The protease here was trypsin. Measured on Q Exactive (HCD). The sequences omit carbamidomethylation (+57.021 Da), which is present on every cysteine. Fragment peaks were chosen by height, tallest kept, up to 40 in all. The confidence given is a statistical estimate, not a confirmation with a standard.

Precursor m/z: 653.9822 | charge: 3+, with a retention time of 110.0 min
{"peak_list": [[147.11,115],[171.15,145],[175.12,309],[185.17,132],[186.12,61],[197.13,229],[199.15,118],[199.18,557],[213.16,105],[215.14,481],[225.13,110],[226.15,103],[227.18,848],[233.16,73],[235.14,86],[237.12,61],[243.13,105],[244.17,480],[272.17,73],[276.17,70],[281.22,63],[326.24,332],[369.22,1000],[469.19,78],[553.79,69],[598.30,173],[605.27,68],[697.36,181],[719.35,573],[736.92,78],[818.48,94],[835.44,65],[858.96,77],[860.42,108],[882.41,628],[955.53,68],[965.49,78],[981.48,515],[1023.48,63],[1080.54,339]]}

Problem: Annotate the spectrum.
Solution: 175.12 y1, 185.17 a2, 213.16 b2, 272.17 y2, 369.22 y3, 598.30 y5, 697.36 y6, 860.42 y7, 1023.48 y8

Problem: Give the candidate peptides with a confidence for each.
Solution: VLGNNFYEYYVNDPPR
Probability correct: 0.99

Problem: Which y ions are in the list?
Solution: y1, y2, y3, y5, y6, y7 and y8.